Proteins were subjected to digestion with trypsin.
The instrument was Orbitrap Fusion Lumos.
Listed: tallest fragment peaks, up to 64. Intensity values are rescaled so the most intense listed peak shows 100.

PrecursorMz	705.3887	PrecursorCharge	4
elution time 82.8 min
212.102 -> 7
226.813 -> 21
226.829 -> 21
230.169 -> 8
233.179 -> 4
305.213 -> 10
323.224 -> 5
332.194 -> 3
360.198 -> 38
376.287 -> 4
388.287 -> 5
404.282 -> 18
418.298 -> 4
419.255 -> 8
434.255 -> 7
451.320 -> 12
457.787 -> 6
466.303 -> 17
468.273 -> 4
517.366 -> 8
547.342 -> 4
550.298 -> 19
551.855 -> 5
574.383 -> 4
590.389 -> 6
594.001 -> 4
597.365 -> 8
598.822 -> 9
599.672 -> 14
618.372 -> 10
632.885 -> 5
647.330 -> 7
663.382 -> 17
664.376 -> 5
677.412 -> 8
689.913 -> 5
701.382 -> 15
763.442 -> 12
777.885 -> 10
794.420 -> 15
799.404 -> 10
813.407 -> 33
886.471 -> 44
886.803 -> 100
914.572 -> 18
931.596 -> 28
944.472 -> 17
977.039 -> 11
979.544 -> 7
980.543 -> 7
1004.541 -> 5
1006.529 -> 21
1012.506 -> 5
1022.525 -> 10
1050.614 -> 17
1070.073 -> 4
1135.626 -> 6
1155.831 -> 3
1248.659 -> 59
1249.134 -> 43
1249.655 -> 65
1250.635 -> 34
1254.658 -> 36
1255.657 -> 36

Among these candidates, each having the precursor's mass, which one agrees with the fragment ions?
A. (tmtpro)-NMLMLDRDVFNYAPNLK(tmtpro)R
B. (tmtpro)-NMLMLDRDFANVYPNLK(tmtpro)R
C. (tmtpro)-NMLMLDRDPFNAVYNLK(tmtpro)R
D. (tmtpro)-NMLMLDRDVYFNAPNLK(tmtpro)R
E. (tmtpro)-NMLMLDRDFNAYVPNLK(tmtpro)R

Result: E, (tmtpro)-NMLMLDRDFNAYVPNLK(tmtpro)R. Matched b and y ion counts: 11 for A, 14 for B, 8 for C, 11 for D and 16 for E.

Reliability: 99%
Assignments:
mz,ion
813.407,b11(2+)
931.596,y5
550.298,b2
914.572,y5-NH3
944.472,b13(2+)
466.303,y5(2+)
663.382,b3
794.420,b4
599.672,y12(3+)
763.442,y10(2+)
305.213,cleaved tag
777.885,b10(2+)
1022.525,b6
419.255,b1
597.365,y7(2+)
647.330,b8(2+)
590.389,y2-NH3
457.787,y5-NH3(2+)
632.885,y8(2+)
689.913,y9(2+)
1070.073,y15-NH3(2+)
Probable second peptide in the scan: (tmtpro)-VLGFITDAGGR, charge 2, m/z 705.41; its peaks: y4 360.198, b2 517.366, b3 574.383, y10 1006.529, b7 1050.614